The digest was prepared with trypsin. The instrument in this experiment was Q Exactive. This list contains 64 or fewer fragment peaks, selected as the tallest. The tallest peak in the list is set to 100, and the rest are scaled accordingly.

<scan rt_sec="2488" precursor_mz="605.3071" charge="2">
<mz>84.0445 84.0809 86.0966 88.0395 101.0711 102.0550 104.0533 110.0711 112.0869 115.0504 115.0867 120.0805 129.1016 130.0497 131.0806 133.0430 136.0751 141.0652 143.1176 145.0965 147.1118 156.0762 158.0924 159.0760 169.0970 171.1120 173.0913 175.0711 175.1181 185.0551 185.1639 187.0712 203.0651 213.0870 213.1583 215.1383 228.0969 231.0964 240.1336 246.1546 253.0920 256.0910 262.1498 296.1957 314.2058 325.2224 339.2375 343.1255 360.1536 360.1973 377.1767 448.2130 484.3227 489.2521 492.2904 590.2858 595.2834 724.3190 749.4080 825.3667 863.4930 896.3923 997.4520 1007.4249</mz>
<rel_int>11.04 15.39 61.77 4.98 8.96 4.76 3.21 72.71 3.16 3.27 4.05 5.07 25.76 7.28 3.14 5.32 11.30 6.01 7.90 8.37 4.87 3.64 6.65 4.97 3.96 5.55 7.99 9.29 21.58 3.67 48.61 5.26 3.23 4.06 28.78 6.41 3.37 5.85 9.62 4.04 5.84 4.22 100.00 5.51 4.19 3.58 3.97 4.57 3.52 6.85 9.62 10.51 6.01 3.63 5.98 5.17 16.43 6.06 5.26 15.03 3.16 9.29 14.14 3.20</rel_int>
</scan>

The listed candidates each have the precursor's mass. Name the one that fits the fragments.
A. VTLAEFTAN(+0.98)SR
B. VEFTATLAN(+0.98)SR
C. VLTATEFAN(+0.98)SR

VLTATEFAN(+0.98)SR, option C.

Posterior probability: 99%
Peak identities: 84.0445 is imm(E-H2O), 86.0966 is imm(L/I), 102.0550 is imm(E), 112.0869 is imm(R-NH3), 120.0805 is imm(F), 145.0965 is int(TA-CO), 158.0924 is y1-NH3, 159.0760 is int(AN(+0.98)-CO), 173.0913 is int(TA), 175.0711 is int(N(+0.98)S-CO), 175.1181 is y1, 185.0551 is int(N(+0.98)S-H2O), 185.1639 is a2, 187.0712 is int(AN(+0.98)), 203.0651 is int(N(+0.98)S), 213.0870 is int(TE-H2O), 213.1583 is b2, 215.1383 is int(LT), 231.0964 is int(TE), 262.1498 is y2, 296.1957 is b3-H2O, 314.2058 is b3, 360.1536 is y3-NH3, 377.1767 is y3, 448.2130 is y4, 595.2834 is y5, 724.3190 is y6, 825.3667 is y7, 997.4520 is y9